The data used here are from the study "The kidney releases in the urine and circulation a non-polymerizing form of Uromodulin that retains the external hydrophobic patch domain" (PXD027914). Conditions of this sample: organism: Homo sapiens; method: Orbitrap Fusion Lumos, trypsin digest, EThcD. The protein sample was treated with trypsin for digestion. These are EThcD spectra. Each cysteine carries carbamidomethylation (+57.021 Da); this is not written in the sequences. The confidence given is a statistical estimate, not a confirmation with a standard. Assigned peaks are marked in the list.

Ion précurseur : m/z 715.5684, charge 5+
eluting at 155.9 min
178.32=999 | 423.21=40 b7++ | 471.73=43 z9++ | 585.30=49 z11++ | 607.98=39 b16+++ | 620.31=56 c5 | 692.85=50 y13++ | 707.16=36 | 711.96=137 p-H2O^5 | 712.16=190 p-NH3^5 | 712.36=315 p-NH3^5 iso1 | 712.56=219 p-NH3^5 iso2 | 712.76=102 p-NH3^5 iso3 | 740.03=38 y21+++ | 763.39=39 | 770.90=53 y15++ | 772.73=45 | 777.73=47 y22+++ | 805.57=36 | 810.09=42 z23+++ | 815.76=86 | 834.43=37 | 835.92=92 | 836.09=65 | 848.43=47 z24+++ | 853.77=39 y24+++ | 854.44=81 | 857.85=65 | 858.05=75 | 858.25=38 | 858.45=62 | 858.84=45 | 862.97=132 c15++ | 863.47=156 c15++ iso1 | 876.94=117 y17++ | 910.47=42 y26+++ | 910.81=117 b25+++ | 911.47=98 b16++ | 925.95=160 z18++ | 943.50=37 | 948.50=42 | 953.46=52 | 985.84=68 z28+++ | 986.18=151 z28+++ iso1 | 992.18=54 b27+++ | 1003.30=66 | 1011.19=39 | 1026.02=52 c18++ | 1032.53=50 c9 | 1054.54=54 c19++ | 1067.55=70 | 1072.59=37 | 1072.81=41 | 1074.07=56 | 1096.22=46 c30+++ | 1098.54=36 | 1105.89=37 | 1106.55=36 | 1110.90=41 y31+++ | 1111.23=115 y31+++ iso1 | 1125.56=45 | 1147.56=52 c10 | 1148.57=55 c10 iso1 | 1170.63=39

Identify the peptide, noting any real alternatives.
DKMVEELGLDLITHINPDGVAQNINPFTHGSAK
Confidence: very high

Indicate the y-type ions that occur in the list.
y13, y15, y17, y21, y22, y24, y26 and y31.